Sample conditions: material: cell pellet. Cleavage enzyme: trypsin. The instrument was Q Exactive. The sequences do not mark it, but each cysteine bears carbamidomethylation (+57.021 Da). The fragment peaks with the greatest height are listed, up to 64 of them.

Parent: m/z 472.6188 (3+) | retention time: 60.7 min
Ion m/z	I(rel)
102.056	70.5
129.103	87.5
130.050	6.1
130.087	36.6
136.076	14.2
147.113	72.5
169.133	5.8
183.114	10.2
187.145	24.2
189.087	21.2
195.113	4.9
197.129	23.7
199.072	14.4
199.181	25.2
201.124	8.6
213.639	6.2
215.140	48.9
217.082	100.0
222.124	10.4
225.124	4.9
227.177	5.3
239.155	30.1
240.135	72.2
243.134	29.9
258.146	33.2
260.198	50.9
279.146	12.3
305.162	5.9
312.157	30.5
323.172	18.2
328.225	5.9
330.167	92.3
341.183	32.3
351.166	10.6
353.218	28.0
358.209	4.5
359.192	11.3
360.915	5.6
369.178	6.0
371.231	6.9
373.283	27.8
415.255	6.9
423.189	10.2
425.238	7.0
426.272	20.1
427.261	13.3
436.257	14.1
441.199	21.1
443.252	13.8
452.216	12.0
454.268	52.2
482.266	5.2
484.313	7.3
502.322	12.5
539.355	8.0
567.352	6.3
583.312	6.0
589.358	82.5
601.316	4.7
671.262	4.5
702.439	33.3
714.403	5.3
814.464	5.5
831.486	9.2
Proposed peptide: EKTILELSELIK - 0.99
Elemental formula: C64H114N14O21 | Precursor mass error: +4.4 ppm | Matched intensity: 79% | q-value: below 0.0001 | Stretches of unproven order: E1-K2
Labelled peaks: 217.082: int SE, 330.167: int ELS, 129.103: y(1)-H2O, 589.358: y(5), 147.113: y(1), 240.135: b(2)-H2O, 102.056: a(1), 454.268: b(4)-H2O, 260.198: y(2), 215.140: int TI, 130.087: y(1)-NH3, 702.439: y(6), 258.146: b(2), 341.183: b(3)-H2O, 312.157: int ELS-H2O, 243.134: int LE, 373.283: y(3), 199.181: int IL-CO, 187.145: y(3)^2+, 197.129: int TI-H2O, 189.087: int SE-CO, 199.072: int SE-H2O, 443.252: int LELS, 502.322: y(4), 359.192: b(3), 183.114: int LS-H2O, 831.486: y(7), 201.124: int LS, 484.313: y(4)-H2O, 567.352: b(5)-H2O, 328.225: int TIL, 814.464: y(7)-NH3, 227.177: int IL, 714.403: b(6), 225.124: int LE-H2O